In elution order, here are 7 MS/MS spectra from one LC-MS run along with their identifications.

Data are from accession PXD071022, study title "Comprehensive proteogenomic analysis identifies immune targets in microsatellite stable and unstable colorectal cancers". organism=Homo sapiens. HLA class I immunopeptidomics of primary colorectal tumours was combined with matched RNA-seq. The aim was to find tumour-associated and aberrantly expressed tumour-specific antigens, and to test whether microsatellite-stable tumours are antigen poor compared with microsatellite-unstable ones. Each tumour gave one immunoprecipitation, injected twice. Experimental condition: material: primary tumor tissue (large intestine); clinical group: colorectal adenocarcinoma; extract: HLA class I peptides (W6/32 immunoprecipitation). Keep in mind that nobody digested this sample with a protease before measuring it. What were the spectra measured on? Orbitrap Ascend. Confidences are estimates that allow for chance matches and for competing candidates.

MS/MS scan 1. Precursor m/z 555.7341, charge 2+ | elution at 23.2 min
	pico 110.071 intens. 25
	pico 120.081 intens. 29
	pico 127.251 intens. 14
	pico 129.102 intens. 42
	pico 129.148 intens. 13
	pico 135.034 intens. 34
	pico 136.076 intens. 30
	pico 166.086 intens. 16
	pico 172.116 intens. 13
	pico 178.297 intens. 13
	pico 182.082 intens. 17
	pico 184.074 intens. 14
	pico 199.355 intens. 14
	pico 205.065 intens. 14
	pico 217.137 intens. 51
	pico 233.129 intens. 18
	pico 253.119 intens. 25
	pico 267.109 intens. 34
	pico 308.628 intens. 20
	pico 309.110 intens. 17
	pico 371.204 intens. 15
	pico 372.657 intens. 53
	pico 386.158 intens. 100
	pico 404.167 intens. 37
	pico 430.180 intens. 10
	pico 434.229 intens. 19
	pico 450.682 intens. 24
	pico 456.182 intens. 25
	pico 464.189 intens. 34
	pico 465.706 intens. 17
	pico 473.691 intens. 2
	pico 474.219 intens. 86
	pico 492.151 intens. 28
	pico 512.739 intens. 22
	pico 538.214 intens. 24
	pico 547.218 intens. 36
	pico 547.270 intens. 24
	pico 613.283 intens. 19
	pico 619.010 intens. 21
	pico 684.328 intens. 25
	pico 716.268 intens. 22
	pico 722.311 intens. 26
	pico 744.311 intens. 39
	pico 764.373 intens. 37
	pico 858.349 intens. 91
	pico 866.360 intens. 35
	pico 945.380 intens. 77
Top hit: HEHPDQNSF - 0.99
Mass error: +0.9 ppm
Observed mass: 1109.454 Da
Identified fragments: imm(H) = 110.07, imm(F) = 120.08, y1 = 166.09, y2 = 253.12, b2 = 267.11, b5^2 = 308.63, b6^2 = 372.66, b3-18 = 386.16, b3 = 404.17, b8-18^2 = 464.19, precursor-17^2 = 547.22, b6 = 744.31, b7 = 858.35, b8 = 945.38

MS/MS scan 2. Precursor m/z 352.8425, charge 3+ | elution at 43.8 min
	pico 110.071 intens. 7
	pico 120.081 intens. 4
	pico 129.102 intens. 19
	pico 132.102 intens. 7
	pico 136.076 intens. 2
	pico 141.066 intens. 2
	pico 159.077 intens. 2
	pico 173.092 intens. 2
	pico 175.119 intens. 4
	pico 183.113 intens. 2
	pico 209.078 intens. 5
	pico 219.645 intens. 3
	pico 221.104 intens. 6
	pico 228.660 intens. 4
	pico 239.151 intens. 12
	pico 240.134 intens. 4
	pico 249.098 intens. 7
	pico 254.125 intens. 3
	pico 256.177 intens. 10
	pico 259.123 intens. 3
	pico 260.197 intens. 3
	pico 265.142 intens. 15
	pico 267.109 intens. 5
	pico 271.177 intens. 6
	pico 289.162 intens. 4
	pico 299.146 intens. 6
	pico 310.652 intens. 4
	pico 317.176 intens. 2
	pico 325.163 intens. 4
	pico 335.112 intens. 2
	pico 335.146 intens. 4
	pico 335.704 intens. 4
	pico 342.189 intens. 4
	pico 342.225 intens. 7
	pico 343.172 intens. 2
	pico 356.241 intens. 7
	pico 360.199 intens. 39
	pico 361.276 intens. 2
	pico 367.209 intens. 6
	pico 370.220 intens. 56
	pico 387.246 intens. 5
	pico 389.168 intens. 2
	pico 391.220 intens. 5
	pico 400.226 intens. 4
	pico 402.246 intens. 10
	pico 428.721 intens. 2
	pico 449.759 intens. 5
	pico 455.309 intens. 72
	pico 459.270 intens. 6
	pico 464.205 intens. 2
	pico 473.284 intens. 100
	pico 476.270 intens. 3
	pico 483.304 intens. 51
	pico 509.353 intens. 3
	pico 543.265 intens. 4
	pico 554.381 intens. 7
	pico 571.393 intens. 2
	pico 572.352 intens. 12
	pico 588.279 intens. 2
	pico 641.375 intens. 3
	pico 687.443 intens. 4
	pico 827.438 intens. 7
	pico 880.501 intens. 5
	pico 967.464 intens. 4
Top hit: AEHGWKESL - 0.85
Mass error: +1.9 ppm
Observed mass: 1055.506 Da
Identified fragments: imm(H) = 110.07, y1 = 132.10, a2 = 173.09, y7^2 = 428.72, y4 = 476.27, y8-18 = 967.46
Likely interfering peptide: VRNIVANRL (3+, m/z 352.22): b2 = 256.18, b3 = 370.22, y3 = 402.25, y4 = 473.28, b4 = 483.30, y5 = 572.35

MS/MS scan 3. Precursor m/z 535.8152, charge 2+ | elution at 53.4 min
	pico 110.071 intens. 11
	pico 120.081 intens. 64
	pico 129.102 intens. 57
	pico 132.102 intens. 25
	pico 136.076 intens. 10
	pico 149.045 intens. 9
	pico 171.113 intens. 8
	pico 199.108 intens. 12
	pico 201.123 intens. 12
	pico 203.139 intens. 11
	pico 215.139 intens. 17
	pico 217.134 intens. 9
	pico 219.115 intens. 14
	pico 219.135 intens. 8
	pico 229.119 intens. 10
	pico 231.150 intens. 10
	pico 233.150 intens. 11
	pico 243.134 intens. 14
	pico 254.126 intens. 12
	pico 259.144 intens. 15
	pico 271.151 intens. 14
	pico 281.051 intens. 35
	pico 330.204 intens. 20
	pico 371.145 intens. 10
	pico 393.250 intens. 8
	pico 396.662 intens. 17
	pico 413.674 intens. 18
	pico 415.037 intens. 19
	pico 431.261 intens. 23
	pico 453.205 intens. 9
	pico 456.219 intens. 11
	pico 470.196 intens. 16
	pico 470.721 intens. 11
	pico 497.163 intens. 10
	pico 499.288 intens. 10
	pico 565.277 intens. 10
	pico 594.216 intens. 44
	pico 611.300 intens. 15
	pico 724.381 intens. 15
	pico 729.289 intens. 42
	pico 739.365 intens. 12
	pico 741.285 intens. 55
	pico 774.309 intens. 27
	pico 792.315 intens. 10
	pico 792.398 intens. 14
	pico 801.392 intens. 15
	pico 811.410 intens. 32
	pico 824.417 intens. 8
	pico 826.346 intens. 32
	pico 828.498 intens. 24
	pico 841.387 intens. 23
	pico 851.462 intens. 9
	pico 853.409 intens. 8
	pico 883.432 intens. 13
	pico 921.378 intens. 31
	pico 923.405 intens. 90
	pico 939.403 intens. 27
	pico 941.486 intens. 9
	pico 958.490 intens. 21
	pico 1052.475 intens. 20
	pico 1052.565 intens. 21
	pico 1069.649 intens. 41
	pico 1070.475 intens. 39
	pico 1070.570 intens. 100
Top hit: LEKQLQQAL - 0.90
Mass error: +2.5 ppm
Observed mass: 1069.616 Da
Identified fragments: y1 = 132.10, y2 = 203.14, a2 = 215.14, b2 = 243.13, b4 = 499.29, y7 = 828.50, b7-17 = 851.46

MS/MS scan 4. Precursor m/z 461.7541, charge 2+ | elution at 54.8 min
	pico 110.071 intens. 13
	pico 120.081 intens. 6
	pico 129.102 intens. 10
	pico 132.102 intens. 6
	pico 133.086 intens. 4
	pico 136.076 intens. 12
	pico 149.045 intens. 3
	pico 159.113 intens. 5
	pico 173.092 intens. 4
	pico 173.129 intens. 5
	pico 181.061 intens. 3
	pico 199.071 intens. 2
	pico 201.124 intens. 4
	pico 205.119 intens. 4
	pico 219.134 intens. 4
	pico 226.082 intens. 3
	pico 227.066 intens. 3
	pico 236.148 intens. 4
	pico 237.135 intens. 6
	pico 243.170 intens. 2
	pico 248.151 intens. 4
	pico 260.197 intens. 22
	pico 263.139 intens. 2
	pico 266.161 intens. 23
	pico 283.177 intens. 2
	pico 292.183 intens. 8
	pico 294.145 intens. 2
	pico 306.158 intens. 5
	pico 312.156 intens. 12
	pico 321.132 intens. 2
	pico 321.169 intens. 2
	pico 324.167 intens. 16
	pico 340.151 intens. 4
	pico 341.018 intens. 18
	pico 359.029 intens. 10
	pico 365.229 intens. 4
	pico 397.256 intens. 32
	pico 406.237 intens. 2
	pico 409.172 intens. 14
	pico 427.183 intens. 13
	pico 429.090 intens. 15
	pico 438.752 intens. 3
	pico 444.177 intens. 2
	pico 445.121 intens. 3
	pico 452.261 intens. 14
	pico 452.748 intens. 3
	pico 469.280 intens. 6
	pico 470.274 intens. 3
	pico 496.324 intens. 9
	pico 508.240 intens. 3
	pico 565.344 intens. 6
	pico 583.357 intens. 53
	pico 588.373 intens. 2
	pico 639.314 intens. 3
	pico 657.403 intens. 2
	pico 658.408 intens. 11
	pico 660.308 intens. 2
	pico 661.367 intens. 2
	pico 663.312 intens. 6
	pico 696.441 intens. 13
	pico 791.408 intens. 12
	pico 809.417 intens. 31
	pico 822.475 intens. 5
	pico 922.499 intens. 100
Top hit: [Gln->pyro-Glu]-QDISVHKL - 0.99
Mass error: +1.8 ppm
Observed mass: 921.494 Da
Identified fragments: imm(H) = 110.07, y1 = 132.10, a2 = 199.07, b2 = 227.07, y2-17 = 243.17, y2 = 260.20, y5-18^2 = 283.18, y5^2 = 292.18, int SVH-18 = 306.16, a3 = 312.16, int SVH = 324.17, b3 = 340.15, int VHK = 365.23, y3 = 397.26, y7^2 = 406.24, b4-18 = 409.17, b4 = 427.18, int SVHK = 452.26, precursor-18^2 = 452.75, y4 = 496.32, b5-18 = 508.24, y5-18 = 565.34, y5 = 583.36, b6 = 663.31, y6 = 696.44, b7 = 791.41, precursor = 922.50

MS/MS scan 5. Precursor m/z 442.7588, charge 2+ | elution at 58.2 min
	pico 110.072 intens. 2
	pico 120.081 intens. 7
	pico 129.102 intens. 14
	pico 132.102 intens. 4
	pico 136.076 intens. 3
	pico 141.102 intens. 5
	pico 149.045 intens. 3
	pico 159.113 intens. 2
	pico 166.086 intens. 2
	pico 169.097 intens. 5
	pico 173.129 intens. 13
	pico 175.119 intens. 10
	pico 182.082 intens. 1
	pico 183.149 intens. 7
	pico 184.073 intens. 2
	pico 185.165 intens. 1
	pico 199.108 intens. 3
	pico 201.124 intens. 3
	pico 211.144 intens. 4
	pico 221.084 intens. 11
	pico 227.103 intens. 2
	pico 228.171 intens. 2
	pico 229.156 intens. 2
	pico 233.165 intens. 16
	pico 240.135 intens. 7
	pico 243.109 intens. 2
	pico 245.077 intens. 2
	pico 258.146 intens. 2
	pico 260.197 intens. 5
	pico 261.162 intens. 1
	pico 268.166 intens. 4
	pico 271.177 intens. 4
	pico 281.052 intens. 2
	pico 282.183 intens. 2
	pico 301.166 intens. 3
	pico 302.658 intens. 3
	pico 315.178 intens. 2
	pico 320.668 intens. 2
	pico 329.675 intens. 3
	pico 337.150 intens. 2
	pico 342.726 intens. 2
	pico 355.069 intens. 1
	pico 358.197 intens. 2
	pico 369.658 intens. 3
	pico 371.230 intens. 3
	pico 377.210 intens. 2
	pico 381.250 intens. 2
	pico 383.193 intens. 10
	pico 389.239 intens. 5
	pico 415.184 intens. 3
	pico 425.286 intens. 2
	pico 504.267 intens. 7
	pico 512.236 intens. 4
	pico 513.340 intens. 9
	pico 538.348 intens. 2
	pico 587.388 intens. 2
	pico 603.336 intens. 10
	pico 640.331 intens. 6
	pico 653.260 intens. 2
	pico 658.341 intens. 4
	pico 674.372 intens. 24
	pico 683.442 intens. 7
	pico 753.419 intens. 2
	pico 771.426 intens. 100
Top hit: LPAVDEKL - 0.99
Mass error: +1.8 ppm
Observed mass: 883.503 Da
Identified fragments: y1 = 132.10, int PA-28 = 141.10, int PA = 169.10, a2 = 183.15, b2 = 211.14, int EK-18 = 240.14, int DE = 245.08, int EK = 258.15, y2 = 260.20, int PAV = 268.17, b3 = 282.18, y3-18 = 371.23, b7^2 = 377.21, b4 = 381.25, int PAVD = 383.19, y3 = 389.24, int AVDE = 415.18, y4 = 504.27, int PAVDE = 512.24, y5 = 603.34, int PAVDEK = 640.33, y6 = 674.37, b7 = 753.42, y7 = 771.43

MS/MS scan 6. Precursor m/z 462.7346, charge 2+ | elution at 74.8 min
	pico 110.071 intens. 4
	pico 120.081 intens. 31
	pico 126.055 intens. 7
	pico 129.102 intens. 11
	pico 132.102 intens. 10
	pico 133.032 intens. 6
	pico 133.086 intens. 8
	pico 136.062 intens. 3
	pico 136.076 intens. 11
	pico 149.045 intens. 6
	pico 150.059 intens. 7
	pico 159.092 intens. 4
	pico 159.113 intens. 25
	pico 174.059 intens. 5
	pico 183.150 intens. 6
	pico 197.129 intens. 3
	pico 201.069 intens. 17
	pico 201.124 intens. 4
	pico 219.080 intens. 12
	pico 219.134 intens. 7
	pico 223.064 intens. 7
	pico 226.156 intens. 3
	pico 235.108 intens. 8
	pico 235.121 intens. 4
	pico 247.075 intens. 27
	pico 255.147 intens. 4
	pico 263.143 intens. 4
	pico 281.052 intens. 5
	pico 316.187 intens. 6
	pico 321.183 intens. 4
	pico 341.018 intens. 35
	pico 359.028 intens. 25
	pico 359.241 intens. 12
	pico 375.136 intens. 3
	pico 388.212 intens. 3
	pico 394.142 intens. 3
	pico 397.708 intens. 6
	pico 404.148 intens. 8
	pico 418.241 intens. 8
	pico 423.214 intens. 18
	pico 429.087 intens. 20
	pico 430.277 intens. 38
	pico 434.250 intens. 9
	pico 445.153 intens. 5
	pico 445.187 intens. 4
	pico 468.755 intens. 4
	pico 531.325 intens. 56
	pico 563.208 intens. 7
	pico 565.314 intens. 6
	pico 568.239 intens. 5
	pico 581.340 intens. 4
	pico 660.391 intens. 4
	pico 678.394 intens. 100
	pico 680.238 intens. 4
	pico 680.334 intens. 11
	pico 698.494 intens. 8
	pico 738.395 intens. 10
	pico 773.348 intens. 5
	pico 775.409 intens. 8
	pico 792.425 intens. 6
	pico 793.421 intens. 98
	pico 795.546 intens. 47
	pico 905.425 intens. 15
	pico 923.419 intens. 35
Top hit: MDFTAARL - 0.99
Mass error: +1.3 ppm
Observed mass: 923.455 Da
Identified fragments: imm(F) = 120.08, y1 = 132.10, a2 = 219.08, b2 = 247.08, y3 = 359.24, y7-18^2 = 388.21, b3 = 394.14, y4 = 430.28, y5 = 531.33, y6 = 678.39, y7-18 = 775.41, y7 = 793.42

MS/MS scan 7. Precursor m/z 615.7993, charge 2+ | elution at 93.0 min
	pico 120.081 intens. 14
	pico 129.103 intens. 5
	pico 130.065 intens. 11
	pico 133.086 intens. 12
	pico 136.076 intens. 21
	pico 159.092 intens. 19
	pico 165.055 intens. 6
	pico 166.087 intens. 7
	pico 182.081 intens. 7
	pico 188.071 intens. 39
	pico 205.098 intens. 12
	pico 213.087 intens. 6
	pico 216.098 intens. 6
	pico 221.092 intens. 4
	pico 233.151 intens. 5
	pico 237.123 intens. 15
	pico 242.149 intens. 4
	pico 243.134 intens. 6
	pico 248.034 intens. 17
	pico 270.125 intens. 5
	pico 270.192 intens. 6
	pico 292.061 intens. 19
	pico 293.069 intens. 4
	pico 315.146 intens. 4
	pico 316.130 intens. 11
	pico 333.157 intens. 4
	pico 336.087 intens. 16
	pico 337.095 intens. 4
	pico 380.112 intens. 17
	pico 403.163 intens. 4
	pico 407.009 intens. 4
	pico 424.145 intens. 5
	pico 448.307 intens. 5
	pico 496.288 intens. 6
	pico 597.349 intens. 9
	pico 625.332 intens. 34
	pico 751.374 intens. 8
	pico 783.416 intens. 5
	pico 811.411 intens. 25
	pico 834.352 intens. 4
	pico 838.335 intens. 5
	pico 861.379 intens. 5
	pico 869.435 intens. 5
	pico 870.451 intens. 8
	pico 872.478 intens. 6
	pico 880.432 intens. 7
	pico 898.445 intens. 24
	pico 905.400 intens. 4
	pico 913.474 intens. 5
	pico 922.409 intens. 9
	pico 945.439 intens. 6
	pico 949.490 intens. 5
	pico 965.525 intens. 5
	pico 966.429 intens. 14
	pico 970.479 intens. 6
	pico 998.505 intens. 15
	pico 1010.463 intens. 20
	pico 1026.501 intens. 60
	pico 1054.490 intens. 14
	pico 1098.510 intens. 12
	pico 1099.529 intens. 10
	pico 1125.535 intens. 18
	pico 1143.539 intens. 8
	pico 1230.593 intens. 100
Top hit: RLPEEWSQW - 0.99
Mass error: +0.9 ppm
Observed mass: 1229.584 Da
Identified fragments: imm(W) = 159.09, y1 = 205.10, b2 = 270.19, y2-18 = 315.15, y2-17 = 316.13, y2 = 333.16, y3-17 = 403.16, b4 = 496.29, b5 = 625.33, a6 = 783.42, b6 = 811.41, a7 = 870.45, b7-18 = 880.43, b7 = 898.45, a8 = 998.51, b8 = 1026.50, precursor = 1230.59